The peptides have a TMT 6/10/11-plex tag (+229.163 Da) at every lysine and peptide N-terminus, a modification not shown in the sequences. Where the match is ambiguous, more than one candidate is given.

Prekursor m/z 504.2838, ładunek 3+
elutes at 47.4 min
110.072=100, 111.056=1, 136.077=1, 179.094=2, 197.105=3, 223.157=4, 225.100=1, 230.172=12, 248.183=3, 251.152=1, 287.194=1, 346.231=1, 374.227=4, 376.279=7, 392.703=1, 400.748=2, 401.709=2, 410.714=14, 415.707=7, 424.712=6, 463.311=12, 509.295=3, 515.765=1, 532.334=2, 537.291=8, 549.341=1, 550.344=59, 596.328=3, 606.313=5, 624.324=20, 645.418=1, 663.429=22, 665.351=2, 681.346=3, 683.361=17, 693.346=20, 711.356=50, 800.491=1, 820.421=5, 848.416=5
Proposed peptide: GSYSSHISSK
Assignment confidence: very strong, 99%
Elemental formula: C60[13C]8H109N15[15N]2O21 | Mass error: +6.8 ppm | Intensity explained: 93% | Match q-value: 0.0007 | Precursor neutral mass: 1509.830 Da | Termini: one end was not made by the enzyme | Stretches of unproven order: none
Interpreted peaks: 376.279: y1, 463.311: y2, 550.344: y3, 663.429: y4, 800.491: y5, 400.748: y5 2+, 287.194: b1, 374.227: b2, 537.291: b3, 624.324: b4, 711.356: b5, 848.416: b6, 424.712: b6 2+, 223.157: y2-H2O 2+, 532.334: y3-H2O, 645.418: y4-H2O, 606.313: b4-H2O, 693.346: b5-H2O, 415.707: b6-H2O 2+, 515.765: b8-H2O 2+, 346.231: a2, 509.295: a3, 596.328: a4, 683.361: a5, 820.421: a6, 197.105: int(SH-CO), 225.100: int(SH), 251.152: int(HI), 110.072: immonium H, 136.077: immonium Y, 230.172: cleaved tag

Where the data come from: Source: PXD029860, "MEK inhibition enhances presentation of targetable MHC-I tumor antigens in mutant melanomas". In terms of species, the sample is from Homo sapiens. The sample: strain: SK-MEL-28; material: melanoma cells. Protein digestion was performed with trypsin. Instrument: Orbitrap Exploris 480; fragmentation: HCD.